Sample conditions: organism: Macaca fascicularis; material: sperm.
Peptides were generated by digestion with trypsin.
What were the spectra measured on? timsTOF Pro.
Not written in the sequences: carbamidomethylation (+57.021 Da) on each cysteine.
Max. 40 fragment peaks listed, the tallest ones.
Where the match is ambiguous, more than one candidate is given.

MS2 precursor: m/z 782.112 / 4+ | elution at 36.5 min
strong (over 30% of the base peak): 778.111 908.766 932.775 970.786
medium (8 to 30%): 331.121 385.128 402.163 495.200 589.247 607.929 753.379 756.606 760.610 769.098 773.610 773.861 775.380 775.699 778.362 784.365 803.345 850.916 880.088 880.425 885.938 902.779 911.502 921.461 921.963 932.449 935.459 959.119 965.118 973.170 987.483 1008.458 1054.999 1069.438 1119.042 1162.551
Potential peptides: {"SQDASSNLSQHEAAGHPHSWSLEMLLHR": "probable"}
Modified residues: none | Molecular formula: C132H201N43O44S | Monoisotopic mass: 3124.4533 Da | Backbone bonds with an ion: 8 of 27 | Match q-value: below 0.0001 | Precursor neutral mass: 3124.419 Da
Identified fragments: 331.121 is b3, 385.128 is b4-NH3, 402.163 is b4, 753.379 is y12++, 803.345 is b8, 885.938 is y15++, 908.766 is y24+++, 911.502 is y7, 921.461 is y16++, 921.963 is y16++ iso1, 932.449 is y25+++, 932.775 is y25+++ iso1, 970.786 is y26+++